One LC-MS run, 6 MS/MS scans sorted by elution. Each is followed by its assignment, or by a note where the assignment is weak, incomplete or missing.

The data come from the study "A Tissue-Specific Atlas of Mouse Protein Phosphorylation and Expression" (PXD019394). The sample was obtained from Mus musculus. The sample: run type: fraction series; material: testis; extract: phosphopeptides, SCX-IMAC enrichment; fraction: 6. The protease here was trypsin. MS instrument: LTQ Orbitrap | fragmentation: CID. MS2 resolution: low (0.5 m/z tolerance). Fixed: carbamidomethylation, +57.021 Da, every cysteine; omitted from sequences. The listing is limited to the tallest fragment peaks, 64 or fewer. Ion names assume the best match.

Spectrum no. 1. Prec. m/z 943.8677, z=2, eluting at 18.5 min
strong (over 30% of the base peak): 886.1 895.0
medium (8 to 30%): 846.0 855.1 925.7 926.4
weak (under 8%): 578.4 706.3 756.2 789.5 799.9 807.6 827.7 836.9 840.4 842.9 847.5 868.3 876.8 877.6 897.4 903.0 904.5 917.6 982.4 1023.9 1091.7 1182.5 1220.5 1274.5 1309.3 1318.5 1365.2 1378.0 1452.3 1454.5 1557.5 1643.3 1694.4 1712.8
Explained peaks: 706.3 is y(8), 1309.3 is b(12), 1712.8 is b(17), 1091.7 is y(12)-98, 847.5 is b(7)-18, 982.4 is b(9)-98, 1557.5 is b(16)-98, 1694.4 is b(17)-18, 895.0 is parent-98(2+)
Candidates:
1. SRTGS[Phospho]ES[Phospho]SQTGASATSGR - 0.15
2. SRTGS[Phospho]ESS[Phospho]QTGASATSGR - 0.15
3. S[Phospho]RTGSES[Phospho]SQTGASATSGR - 0.15
4. S[Phospho]RTGSESS[Phospho]QTGASATSGR - 0.10
The fragments leave the site open.

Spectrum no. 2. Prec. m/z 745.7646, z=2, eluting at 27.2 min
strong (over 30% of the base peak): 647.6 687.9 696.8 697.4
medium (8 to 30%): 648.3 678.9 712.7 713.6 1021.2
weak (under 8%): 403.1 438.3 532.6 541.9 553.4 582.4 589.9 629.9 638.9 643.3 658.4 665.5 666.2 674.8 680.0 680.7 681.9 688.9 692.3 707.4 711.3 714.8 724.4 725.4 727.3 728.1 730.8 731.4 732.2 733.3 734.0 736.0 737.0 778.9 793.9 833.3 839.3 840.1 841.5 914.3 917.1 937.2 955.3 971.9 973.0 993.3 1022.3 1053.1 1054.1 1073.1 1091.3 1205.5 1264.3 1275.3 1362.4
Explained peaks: no assignments
Candidates: not identified

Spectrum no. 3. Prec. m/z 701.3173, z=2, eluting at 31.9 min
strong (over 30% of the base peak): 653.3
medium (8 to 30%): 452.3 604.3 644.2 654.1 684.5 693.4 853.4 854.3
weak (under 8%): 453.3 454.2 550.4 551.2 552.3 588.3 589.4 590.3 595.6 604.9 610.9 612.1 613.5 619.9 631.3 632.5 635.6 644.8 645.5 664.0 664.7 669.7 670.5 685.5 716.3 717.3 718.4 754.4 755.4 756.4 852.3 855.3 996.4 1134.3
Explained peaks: 588.3 is y(5), 755.4 is y(6) +S[Phospho], 852.3 is y(7) +P, 644.8 is y(10)(2+) +RLS[Phospho], 754.4 is y(7)-98, 452.3 is b(4)-98
Candidates:
1. LRLS[Phospho]PS[Phospho]PTSQR - 0.85
2. LRLS[Phospho]PSPTS[Phospho]QR - 0.05
The fragments leave the site open.
Formula: C52H94N18O23P2; Precursor error: -1.0 ppm

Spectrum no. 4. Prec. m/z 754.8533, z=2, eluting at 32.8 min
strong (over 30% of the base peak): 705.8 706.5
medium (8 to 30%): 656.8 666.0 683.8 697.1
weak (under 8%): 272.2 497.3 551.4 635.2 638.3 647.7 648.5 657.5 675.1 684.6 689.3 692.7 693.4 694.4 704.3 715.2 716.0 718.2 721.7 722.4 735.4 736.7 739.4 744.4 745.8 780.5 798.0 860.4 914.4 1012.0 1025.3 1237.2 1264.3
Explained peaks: 497.3 is y(4), 693.4 is y(6) +PV, 551.4 is b(5)-98, 718.2 is b(6)-98, 914.4 is b(8)-98, 705.8 is parent-98(2+), 745.8 is parent-18(2+), 694.4 is y(6)+i
Candidates:
1. [Gln->pyro-Glu]-QRTS[Phospho]LS[Phospho]PVPKPR - 0.55
2. [Gln->pyro-Glu]-QRT[Phospho]SLS[Phospho]PVPKPR - 0.35
The fragments leave the site open.

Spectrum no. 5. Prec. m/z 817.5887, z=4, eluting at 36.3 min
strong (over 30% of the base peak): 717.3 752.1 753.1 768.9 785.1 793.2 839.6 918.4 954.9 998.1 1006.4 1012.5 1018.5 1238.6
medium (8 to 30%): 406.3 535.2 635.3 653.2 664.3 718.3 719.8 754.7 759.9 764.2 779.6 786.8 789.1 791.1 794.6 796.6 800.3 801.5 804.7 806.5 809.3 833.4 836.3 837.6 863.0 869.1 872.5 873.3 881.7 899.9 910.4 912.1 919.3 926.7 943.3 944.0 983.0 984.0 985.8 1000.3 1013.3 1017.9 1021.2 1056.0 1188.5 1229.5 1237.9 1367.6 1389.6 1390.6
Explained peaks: 406.3 is y(4), 535.2 is y(5) +E, 664.3 is y(6) +E, 1006.4 is y(19)(2+), 1188.5 is b(21)(2+), 1237.9 is b(22)(2+) +V, 635.3 is b(6)-98, 943.3 is b(8)-18, 806.5 is b(14)-18(2+)
Candidates:
1. S[Phospho]QPQVLVEQS[Phospho]QSASGRDSDTDVEEESSGR - 0.20
2. SQPQVLVEQS[Phospho]QS[Phospho]ASGRDSDTDVEEESSGR - 0.10
3. S[Phospho]QPQVLVEQSQS[Phospho]ASGRDSDTDVEEESSGR - 0.10
4. SQPQVLVEQSQSASGRDS[Phospho]DT[Phospho]DVEEESSGR - 0.05
The fragments leave the site open.

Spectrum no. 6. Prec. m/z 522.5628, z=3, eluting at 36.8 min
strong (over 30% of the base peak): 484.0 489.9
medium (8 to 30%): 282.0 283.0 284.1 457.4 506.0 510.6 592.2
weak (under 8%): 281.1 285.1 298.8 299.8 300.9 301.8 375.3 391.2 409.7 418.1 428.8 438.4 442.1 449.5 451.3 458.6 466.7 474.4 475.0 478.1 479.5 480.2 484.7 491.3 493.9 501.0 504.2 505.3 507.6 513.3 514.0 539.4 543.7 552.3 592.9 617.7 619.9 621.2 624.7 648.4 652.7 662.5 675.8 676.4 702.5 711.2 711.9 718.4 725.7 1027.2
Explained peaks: 438.4 is y(4), 539.4 is y(5) +T, 375.3 is y(7)(2+) +PL, 592.2 is y(11)(2+), 675.8 is y(12)(2+) +S[Phospho], 457.4 is b(9)(2+), 662.5 is y(13)-98(2+), 552.3 is b(7)-98, 505.3 is b(10)-18(2+), 489.9 is parent-98(3+)
Candidates:
1. GSAS[Phospho]PGLS[Phospho]PLTPGHK - 0.98
Formula: C61H102N18O26P2; Precursor error: -1.4 ppm